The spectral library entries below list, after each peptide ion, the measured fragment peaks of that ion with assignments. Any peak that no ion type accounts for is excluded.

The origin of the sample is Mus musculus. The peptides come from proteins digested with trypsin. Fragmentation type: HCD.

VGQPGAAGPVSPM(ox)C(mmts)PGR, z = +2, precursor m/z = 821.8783
155.082 9 PG internal
175.118 7 y1
226.118 29 QP internal
285.156 13 b3
297.155 23 PGAA internal
329.195 9 y3
354.177 14 QPGA internal
503.218 9 y9²⁺
510.269 9 b6
581.302 8 b7
647.805 23 y14-CH4SO²⁺
658.278 9 y6-CH4SO
679.803 100 y14²⁺
722.277 29 y6
734.830 12 y15-H2O²⁺
745.313 9 y7-CH4SO
809.311 29 y7
941.434 26 y9-CH4SO
998.453 41 y10-CH4SO
1005.431 48 y9
1062.451 76 y10
1069.490 23 y11-CH4SO
1133.490 40 y11
1197.543 11 y13-CH4SO
1204.528 11 y12
1261.545 16 y13
1294.604 33 y14-CH4SO
1358.599 44 y14
Match probability: 0.99

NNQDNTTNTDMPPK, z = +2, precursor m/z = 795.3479
212.067 9 b2-NH3
229.092 9 b2
341.218 100 y3
472.259 24 y4
903.423 19 y8
1004.469 9 y9
1118.511 11 y10
1233.540 26 y11
Match probability: 0.99

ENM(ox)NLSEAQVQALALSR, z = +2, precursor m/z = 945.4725
175.119 11 y1
244.092 4 b2
262.085 9 NM(ox) internal
262.151 13 y2
373.118 15 b3-H2O
375.168 4 M(ox)NL internal
375.235 10 y3
391.127 3 b3
446.272 24 y4
487.161 15 b4-H2O
505.171 3 b4
559.356 8 y5
600.244 15 b5-H2O
601.231 3 b5-NH3
630.390 17 y6
758.454 25 y7
857.521 25 y8
985.580 28 y9
1056.614 48 y10
1114.476 3 b10-H2O
1185.657 35 y11
1254.677 7 y12-H2O
1272.689 100 y12
1385.777 19 y13
1482.783 3 y14-NH3
1499.820 16 y14
Match probability: 0.99

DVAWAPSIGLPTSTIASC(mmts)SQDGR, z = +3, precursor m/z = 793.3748
159.092 92 imm. W
175.119 14 y1
187.107 29 a2
199.108 6 PT internal
215.103 42 b2
232.141 27 y2
258.123 25 AW internal
286.139 46 b3
355.197 22 PSIG internal
468.283 9 PSIGL internal
472.220 27 b4
515.261 8 a5
543.257 29 b5
562.257 9 y5
711.253 21 y6
798.286 56 y7
869.324 100 y8
982.409 19 y9
1083.455 9 y10
1170.487 19 y11
1350.571 16 y13-H2O
1368.590 85 y13
Match probability: 0.99